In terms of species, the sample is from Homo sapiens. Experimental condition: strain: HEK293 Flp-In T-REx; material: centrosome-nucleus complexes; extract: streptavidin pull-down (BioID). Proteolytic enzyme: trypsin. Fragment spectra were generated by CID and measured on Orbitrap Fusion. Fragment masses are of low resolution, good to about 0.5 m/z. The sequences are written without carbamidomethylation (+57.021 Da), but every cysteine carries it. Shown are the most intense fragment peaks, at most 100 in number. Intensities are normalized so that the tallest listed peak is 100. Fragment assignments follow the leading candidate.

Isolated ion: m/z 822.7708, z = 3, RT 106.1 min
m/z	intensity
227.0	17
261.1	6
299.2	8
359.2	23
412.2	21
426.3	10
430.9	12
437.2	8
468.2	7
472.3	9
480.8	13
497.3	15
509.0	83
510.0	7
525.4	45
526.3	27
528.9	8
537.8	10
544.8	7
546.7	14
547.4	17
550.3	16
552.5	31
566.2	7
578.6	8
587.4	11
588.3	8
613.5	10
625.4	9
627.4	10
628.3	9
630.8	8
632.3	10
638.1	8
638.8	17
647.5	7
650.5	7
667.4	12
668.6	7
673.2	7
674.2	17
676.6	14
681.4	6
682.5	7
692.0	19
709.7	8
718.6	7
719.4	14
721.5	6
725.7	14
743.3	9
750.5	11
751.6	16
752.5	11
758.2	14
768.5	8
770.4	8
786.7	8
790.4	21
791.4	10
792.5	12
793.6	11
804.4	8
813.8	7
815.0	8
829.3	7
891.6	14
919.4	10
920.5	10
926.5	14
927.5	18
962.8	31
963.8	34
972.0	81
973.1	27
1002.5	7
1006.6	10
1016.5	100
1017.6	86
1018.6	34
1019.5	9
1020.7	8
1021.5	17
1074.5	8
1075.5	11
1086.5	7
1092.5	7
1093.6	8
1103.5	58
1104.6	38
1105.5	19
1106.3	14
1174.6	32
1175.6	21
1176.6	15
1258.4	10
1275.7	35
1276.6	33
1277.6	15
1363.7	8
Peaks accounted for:
359.2 y3
472.3 y4
632.3 y5
719.4 y6
790.4 y7
919.4 y8
1016.5 y9
509.0 y9^2+
1103.5 y10
552.5 y10^2+
1174.6 y11
1275.7 y12
972.0 y19^2+
1021.5 y20^2+
426.3 b4
525.4 b5
792.5 b8
891.6 b9
1092.5 b11
682.5 b14^2+
1086.5 y10-NH3
497.3 a5
638.1 b13-H2O^2+ or y12^2+
791.4 y7 isotope
1104.6 y10 isotope
1175.6 y11 isotope
1276.6 y12 isotope
Candidate: LLAQVPGLVNSVTASPEASCLPSR (0.99)
Mods: only the fixed ones; Chemical formula: C106H180N30O35S; Calculated mass: 2465.2948 Da; Precursor error: -1.7 ppm; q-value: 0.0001; Protein: Centriolar satellite-associated tubulin polyglutamylase complex regulator 1 (CSTPP1, Q9H6J7); Protein positions: 274-297; Organism: Homo sapiens; Precursor neutral mass: 2465.291 Da